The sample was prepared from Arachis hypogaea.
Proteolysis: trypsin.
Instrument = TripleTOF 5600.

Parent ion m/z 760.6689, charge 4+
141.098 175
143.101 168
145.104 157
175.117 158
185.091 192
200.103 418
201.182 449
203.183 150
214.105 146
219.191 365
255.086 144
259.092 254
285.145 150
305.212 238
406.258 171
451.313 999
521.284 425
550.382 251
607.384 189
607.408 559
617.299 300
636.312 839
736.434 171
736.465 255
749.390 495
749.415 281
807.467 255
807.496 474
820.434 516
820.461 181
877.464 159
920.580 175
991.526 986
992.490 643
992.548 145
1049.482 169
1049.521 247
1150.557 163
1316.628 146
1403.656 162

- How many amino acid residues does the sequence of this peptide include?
  25 amino acid residues.

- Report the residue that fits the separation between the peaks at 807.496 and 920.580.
  With a residue mass of 113.084, leucine or isoleucine (L/I) matches the gap of 113.084.

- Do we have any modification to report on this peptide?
  Yes, the peptide has an iTRAQ 8-plex tag on the N-terminus, deamidation on N2 and an iTRAQ 8-plex tag on K25.

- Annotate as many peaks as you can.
  200.103 [internal AQ] | 305.212 [whole tag] | 406.258 [b1] | 451.313 [y1] | 521.284 [b2] | 550.382 [y2] | 607.408 [y3] | 636.312 [b3] | 736.465 [y4] | 749.390 [b4] | 807.496 [y5] | 820.434 [b5] | 877.464 [b6] | 920.580 [y6] | 992.490 [b7] | 1049.521 [b8] | 1150.557 [b9]

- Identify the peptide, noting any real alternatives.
  [+304.2054]-TN[+0.9840]DLAGDGTTTSVVLAQGLIAEGVK[+304.2054]
How sure: 0.98

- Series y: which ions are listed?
  y1, y2, y3, y4, y5 and y6.